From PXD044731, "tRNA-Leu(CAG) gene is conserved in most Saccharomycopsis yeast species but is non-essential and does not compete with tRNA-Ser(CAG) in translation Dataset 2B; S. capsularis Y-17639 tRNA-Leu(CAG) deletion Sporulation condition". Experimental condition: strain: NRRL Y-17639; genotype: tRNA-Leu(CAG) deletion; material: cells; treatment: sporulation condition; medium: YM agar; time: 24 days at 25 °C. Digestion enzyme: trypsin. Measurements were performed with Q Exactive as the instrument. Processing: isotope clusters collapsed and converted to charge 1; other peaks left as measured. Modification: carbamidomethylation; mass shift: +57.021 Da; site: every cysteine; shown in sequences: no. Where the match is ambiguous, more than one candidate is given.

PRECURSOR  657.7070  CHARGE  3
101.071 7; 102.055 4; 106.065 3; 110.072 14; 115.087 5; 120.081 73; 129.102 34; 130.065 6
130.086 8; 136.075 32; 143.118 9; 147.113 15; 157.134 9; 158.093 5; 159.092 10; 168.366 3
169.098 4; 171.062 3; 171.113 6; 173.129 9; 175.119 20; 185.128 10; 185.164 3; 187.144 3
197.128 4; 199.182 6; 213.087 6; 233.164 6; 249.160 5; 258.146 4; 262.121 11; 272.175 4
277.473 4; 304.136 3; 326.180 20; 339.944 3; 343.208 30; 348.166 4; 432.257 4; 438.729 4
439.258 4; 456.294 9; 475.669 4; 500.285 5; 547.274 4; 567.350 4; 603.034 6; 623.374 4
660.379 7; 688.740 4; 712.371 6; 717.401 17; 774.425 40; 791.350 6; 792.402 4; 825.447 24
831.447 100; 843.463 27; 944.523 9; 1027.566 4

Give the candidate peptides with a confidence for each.
1. EFKPDLIIAIGGGGFIPAR (0.99)

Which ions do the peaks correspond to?
102.055 -> a1 | 120.081 -> immonium F | 143.118 -> internal IG-CO | 157.134 -> internal IA-CO | 158.093 -> y1-NH3 | 169.098 -> internal PA | 171.113 -> internal IG | 175.119 -> y1 | 185.128 -> internal IA | 213.087 -> internal PD | 262.121 -> internal GGF | 326.180 -> y3-NH3 | 343.208 -> y3 | 439.258 -> y4-NH3 | 456.294 -> y4 | 623.374 -> internal PDLIIA | 660.379 -> y6 | 712.371 -> b6-H2O | 717.401 -> y7 | 774.425 -> y8 | 825.447 -> b7-H2O | 831.447 -> y9 | 843.463 -> b7 | 944.523 -> y10 | 1027.566 -> b9

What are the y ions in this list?
y1, y3, y4, y6, y7, y8, y9 and y10.